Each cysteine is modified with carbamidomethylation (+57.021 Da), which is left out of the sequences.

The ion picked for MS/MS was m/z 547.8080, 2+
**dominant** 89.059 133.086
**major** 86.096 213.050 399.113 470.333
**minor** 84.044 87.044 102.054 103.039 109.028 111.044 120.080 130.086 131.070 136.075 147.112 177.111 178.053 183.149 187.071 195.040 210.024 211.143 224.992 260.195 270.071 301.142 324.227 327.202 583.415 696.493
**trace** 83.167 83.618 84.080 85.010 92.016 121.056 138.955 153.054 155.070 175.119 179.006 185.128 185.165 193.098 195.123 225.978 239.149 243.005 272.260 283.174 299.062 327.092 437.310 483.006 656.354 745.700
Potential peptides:
1. DN[-17.0265]GELLPILK, probability 75%
2. anything else, probability 25%
Labelled peaks: imm(E-H2O) 84.04; imm(K-NH3) 84.08; imm(L/I) 86.10; imm(E) 102.05; y1-NH3 130.09; y1 147.11; b2-H2O 195.04; b2 213.05; y2 260.20; b3 270.07; internal-LLP 324.23; b4 399.11; internal-LLPI 437.31; y4 470.33; y5 583.42; y6 696.49

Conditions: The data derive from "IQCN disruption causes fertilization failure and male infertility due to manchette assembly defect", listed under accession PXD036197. Sample origin: Mus musculus. Cleaved with trypsin. The instrument was Q Exactive HF. Note that fragments of known charge are reported as if singly charged.